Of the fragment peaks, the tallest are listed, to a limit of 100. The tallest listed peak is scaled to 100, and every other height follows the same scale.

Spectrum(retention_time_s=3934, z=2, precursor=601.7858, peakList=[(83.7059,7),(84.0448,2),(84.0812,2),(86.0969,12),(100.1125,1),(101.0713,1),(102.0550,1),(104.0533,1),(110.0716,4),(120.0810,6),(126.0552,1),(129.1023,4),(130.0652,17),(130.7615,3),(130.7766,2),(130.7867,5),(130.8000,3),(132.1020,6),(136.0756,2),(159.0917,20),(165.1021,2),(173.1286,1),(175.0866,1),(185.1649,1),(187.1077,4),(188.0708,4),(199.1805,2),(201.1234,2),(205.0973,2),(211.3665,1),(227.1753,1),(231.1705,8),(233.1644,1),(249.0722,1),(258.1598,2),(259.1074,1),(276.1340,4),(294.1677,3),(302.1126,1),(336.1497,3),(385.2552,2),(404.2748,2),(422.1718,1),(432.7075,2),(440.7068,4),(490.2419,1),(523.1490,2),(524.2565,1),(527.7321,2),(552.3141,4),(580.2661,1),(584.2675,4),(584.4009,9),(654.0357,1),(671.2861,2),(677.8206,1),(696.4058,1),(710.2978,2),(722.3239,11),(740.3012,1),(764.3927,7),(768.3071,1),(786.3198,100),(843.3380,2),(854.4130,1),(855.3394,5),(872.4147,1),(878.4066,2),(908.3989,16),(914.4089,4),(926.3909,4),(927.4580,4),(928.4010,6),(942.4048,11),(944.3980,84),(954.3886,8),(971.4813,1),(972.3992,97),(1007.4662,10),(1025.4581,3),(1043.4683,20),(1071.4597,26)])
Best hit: HRTEM(ox)DWVL
Match confidence: 99%
Next best: -
PTMs: oxidation on M5 | Elemental formula: C52H79N15O16S | Theoretical neutral mass: 1201.5550 Da | Precursor error: +1.7 ppm | Matched intensity: 71% | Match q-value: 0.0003 | Measured neutral mass: 1201.557 Da
Ions assigned:
132.1020 → y1
231.1705 → y2
294.1677 → b2
524.2565 → b4
671.2861 → b5
336.1497 → b5²⁺
786.3198 → b6
972.3992 → b7
1071.4597 → b8
722.3239 → b6-CH4SO
768.3071 → b6-H2O
908.3989 → b7-CH4SO
954.3886 → b7-H2O
1007.4662 → b8-CH4SO
944.3980 → a7
1043.4683 → a8
302.1126 → int. DW
84.0448 → imm. E-H2O
86.0969 → imm. L/I
102.0550 → imm. E
104.0533 → imm. M
110.0716 → imm. H
159.0917 → imm. W

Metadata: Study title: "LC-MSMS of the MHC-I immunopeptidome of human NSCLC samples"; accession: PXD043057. Source organism: Homo sapiens. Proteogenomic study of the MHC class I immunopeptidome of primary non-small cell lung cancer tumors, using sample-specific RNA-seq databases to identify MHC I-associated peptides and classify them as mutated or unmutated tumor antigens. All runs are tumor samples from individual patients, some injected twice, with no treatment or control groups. Conditions of this sample: material: lung tumor tissue; clinical group: non-small cell lung carcinoma; extract: MHC class I immunoprecipitation (W6/32), eluted peptides. Protease: none. Instrument used: orbitrap.